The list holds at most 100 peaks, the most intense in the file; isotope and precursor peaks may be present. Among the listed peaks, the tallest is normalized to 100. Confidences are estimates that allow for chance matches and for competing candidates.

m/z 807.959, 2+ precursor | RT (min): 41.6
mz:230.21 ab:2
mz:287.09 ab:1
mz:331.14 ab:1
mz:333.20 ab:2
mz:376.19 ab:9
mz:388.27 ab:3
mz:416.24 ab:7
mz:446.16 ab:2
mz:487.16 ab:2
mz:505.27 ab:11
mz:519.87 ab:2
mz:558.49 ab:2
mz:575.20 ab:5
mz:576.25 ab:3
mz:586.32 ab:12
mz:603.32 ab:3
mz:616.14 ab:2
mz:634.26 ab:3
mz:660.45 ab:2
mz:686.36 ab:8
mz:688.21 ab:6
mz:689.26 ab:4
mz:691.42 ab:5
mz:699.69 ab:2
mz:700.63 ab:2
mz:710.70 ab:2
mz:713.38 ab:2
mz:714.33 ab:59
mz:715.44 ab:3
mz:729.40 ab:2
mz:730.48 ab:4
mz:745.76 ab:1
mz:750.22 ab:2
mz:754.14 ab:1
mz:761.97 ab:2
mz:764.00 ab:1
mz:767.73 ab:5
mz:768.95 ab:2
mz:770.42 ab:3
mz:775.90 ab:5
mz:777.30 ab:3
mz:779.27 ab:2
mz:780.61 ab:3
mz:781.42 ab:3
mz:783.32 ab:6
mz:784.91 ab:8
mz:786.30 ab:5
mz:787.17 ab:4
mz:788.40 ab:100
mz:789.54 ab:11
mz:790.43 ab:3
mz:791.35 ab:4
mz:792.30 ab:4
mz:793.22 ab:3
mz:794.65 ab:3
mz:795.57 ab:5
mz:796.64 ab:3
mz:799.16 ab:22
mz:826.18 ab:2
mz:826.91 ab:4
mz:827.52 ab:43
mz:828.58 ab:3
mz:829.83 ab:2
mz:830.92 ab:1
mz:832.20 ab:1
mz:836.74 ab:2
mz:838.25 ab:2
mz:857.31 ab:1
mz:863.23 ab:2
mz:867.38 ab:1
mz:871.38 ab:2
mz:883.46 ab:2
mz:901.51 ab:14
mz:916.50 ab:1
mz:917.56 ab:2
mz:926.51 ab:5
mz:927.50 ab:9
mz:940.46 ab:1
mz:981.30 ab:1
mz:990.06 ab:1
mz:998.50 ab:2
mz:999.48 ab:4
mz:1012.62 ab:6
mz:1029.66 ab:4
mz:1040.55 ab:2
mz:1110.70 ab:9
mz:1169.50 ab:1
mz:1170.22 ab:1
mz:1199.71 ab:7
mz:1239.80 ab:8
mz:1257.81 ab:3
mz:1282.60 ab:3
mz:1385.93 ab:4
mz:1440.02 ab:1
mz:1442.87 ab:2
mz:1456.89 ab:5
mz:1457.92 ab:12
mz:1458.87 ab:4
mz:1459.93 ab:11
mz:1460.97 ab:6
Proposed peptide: (+229.16)-GEK(+42.01)QIPGEEK(+229.16), high, 99%
Modified residues: a TMT 6/10/11-plex tag on the N-terminus, acetylation on K3 and a TMT 6/10/11-plex tag on K10
Elemental formula: C65[13C]8H121N15[15N]2O23
Monoisotopic mass: 1613.9030 Da
Backbone bonds with an ion: 8 of 9
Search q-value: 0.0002
Protein match: Bromodomain-containing protein 7 (BRD7, Q9NPI1)
Residues the ladder does not order: G1-E2
What each peak is: 376.19 [y1], 388.27 [a2], 416.24 [b2], 505.27 [y2], 586.32 [b3], 634.26 [y3], 686.36 [a4], 691.42 [y4], 714.33 [b4], 715.44 [b4 iso1], 770.42 [y5-H2O], 788.40 [y5], 789.54 [y5 iso1], 799.16 [prec-H2O^2], 827.52 [b5], 828.58 [b5 iso1], 901.51 [y6], 1012.62 [y7-NH3], 1029.66 [y7], 1110.70 [b8], 1199.71 [y8]

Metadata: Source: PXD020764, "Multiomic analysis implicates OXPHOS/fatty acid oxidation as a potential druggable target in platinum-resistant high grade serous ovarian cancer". This sample is of Homo sapiens origin. For digestion, trypsin was used. Spectra were acquired by CID fragmentation; the instrument was Orbitrap Fusion. Fragment m/z values are accurate only to about 0.5.